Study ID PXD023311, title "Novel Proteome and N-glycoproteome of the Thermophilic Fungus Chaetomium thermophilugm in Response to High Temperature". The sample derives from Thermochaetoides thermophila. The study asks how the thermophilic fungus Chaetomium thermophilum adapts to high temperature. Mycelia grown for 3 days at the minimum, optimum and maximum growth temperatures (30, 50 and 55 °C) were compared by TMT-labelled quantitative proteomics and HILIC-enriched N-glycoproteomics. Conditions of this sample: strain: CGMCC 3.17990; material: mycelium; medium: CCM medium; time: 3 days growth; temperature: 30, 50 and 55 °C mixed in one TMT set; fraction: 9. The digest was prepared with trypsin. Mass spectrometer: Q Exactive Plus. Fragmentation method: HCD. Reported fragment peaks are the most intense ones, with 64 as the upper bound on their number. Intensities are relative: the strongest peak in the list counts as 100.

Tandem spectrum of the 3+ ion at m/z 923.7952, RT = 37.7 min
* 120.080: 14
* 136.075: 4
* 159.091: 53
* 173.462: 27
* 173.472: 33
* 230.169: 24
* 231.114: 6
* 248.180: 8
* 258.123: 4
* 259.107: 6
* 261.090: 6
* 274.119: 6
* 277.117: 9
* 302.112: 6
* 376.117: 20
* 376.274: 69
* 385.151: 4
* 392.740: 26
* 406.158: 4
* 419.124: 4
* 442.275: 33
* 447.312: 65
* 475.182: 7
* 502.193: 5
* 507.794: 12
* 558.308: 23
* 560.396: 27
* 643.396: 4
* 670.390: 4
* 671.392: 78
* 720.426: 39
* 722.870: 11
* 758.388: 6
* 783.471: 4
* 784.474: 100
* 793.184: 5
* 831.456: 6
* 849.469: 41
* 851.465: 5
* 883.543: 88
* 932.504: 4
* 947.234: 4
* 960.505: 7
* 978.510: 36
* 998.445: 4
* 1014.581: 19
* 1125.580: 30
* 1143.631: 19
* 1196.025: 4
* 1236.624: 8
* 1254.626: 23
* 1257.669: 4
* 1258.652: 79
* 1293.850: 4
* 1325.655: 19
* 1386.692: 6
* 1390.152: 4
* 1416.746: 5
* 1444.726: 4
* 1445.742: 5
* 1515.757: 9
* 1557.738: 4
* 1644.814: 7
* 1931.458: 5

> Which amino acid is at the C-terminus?
Lysine, K.

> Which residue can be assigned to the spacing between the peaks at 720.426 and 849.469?
Here the gap is 129.043, a match for glutamate (E) with its residue mass of 129.043.

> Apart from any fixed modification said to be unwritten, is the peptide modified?
Yes, specifically a TMT 6/10/11-plex tag on the N-terminus, carbamidomethylation on C17 and a TMT 6/10/11-plex tag on K20.

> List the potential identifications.
[+229.1629]-EAGAIIVMEDWAEFEEC[+57.0215]LAK[+229.1629] (almost certain)

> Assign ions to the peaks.
120.080 → imm. F
159.091 → imm. W
230.169 → tag ion
231.114 → int VM
258.123 → int WA
259.107 → int EF-H2O
261.090 → int ME
274.119 → int C[+57.0215]L
277.117 → int EF
302.112 → int DW
376.117 → int MED
376.274 → y1+
406.158 → int EFE
419.124 → int EEC[+57.0215]
447.312 → y2+
475.182 → int VMED
502.193 → int EDWA
558.308 → b4+
560.396 → y3+
643.396 → a5+
671.392 → b5+
720.426 → y4+
784.474 → b6+
831.456 → y5-H2O+
849.469 → y5+
883.543 → b7+
960.505 → y6-H2O+
978.510 → y6+
1014.581 → b8+
1125.580 → y7+
1143.631 → b9+
1254.626 → y8+
1258.652 → b10+
1325.655 → y9+
1416.746 → a11+
1444.726 → b11+
1515.757 → b12+
1644.814 → b13+

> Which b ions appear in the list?
b4, b5, b6, b7, b8, b9, b10, b11, b12 and b13.

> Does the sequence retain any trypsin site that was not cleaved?
Zero missed sites.

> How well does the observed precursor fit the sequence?
The m/z should be 923.8008 in theory, so the error is -6.1 ppm.

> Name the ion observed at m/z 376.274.
m/z 376.274 is y1+: the last residue (K), charge 1+.